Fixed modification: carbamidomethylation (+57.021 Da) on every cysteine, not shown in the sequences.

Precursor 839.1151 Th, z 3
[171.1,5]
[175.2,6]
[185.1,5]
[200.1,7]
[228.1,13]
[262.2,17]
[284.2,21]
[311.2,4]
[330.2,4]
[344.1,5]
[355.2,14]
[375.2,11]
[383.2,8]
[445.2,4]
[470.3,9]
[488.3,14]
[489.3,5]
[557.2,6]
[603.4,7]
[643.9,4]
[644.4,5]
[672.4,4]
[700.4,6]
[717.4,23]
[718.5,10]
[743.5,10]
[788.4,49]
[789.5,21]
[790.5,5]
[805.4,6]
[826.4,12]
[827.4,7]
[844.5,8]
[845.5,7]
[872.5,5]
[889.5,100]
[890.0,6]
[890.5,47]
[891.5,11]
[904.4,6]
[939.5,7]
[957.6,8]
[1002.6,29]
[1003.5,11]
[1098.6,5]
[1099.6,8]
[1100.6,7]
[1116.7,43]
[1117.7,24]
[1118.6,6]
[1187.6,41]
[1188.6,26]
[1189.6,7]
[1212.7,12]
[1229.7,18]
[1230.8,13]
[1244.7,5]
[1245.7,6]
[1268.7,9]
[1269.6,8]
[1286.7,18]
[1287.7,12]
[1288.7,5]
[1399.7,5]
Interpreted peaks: 175.2 -> y1+, 262.2 -> y2+, 375.2 -> y3+, 488.3 -> y4+, 603.4 -> y5+, 717.4 -> y6+, 788.4 -> y7+, 889.5 -> y8+, 445.2 -> y8++, 1002.6 -> y9+, 1116.7 -> y10+, 1229.7 -> y11+, 171.1 -> b2+, 284.2 -> b3+, 383.2 -> b4+, 557.2 -> b6+, 672.4 -> b7+, 743.5 -> b8+, 844.5 -> b9+, 957.6 -> b10+, 1187.6 -> b12+, 1286.7 -> b13+, 643.9 -> b13++, 1399.7 -> b14+, 872.5 -> y8-NH3+, 1098.6 -> y10-H2O+, 1099.6 -> y10-NH3+, 1212.7 -> y11-NH3+, 826.4 -> b9-H2O+, 939.5 -> b10-H2O+, 1268.7 -> b13-H2O+, 355.2 -> a4+, 470.3 -> b5+ or y4-H2O+, 489.3 -> y4+ isotope, 718.5 -> y6+ isotope, 789.5 -> y7+ isotope, 827.4 -> b9-H2O+ isotope, 1003.5 -> y9+ isotope, 1100.6 -> y10-NH3+ isotope, 1117.7 -> y10+ isotope, 1188.6 -> b12+ isotope, 1230.8 -> y11+ isotope, 1269.6 -> b13-H2O+ isotope, 1287.7 -> b13+ isotope
Candidate sequences:
1. IGLVSSDATLDDVLNLTANDLLSR, confident, 99%
Formula: C107H183N29O40; Bond coverage: 20 of 23; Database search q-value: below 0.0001; Protein: Small ribosomal subunit protein uS4 (rps4, A9A436); Protein positions: 80-103; Organism: Nitrosopumilus maritimus; Residues the ladder does not order: I1-G2

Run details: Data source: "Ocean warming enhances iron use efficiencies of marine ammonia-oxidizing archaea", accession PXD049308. Biological source: Nitrosopumilus maritimus SCM1. Recorded for this sample: strain: SCM1; material: whole cells; medium: trace metal clean medium with 1 mM ammonia. Cleavage enzyme: trypsin. Spectrometer: Orbitrap Fusion. MS2 resolution: low (0.5 m/z tolerance).